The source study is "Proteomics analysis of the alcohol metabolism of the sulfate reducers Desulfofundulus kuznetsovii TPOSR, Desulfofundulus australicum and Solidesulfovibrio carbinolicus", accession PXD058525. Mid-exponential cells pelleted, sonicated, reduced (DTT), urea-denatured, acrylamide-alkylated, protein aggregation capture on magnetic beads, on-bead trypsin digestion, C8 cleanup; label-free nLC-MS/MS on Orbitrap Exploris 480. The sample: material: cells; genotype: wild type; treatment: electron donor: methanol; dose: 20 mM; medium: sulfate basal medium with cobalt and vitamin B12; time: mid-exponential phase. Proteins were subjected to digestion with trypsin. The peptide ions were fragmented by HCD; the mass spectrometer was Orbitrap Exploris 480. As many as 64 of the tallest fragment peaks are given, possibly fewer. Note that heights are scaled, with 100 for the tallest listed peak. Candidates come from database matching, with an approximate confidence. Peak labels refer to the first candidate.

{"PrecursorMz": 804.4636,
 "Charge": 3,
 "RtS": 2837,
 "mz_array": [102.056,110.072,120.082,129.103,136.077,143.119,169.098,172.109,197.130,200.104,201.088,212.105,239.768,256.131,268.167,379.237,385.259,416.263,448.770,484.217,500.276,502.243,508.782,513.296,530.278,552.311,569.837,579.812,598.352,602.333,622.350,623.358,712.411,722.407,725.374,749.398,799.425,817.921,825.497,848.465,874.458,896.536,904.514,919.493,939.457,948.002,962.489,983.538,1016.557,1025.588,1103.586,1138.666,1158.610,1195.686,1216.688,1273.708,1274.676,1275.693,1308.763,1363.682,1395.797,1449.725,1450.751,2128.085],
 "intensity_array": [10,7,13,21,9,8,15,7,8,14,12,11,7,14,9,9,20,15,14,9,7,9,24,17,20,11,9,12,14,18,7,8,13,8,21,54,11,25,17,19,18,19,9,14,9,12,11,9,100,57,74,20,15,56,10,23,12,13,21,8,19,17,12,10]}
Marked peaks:
mz,ion
416.263,y4
602.333,y6
749.398,y7
848.465,y8
919.493,y9
1016.557,y10
508.782,y10 2+
1103.586,y11
1216.688,y12
1273.708,y13
712.411,b7
825.497,b8
896.536,b9
448.770,b9 2+
1025.588,b10
513.296,b10 2+
1138.666,b11
569.837,b11 2+
1195.686,b12
598.352,b12 2+
1308.763,b13
1395.797,b14
500.276,y10-NH3 2+
169.098,internal-PA
201.088,internal-AE
256.131,internal-SPA
268.167,internal-PAV
102.056,immonium E
120.082,immonium F
Proposed peptides:
1) RLGVTQGLAELGISPAVFADLAGR - good
Modifications: none | Calculated monoisotopic mass: 2410.3332 Da | Precursor mass error: +14.8 ppm | Backbone bonds with an ion: 13 of 23 | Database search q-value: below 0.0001 | Observed mass: 2410.369 Da